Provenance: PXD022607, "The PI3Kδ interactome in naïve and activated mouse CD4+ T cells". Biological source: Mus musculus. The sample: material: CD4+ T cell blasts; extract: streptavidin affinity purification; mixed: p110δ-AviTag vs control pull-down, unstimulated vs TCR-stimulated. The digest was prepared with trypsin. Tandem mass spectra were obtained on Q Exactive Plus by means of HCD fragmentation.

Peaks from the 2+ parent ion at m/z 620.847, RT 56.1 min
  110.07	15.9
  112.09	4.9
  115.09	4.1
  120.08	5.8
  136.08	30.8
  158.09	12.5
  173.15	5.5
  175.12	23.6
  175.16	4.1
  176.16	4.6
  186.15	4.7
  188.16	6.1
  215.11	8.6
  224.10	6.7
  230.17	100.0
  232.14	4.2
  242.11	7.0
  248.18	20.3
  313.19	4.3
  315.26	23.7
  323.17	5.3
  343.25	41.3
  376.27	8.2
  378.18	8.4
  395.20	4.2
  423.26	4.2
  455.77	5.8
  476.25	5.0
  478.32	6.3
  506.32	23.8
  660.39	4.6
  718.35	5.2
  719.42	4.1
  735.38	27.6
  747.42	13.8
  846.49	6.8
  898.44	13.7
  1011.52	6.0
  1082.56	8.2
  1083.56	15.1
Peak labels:
y1 +R: 175.12
y2 +G: 232.14
y3 +Y: 395.20
y7: 735.38
y8 +Y: 898.44
b1 +(tmt)-L: 343.25
b2 +Y: 506.32
b4 +PG: 660.39
b5 +S: 747.42
b6 +V: 846.49
y1-NH3: 158.09
y2-NH3: 215.11
y3-NH3: 378.18
y7-NH3: 718.35
a1: 315.26
a2: 478.32
a5: 719.42
internal PGS-H2O: 224.10
internal PGS: 242.11
Imm-R-NH3: 112.09
Imm-Y: 136.08
whole tag: 230.17
Putative peptide: (tmt)-LYPGSVYGR
Match probability: 0.99
Calculated mass: 1239.6815 Da; Intensity explained: 74%; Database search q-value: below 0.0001; From protein: Structural maintenance of chromosomes protein 1A (Smc1a, Q9CU62)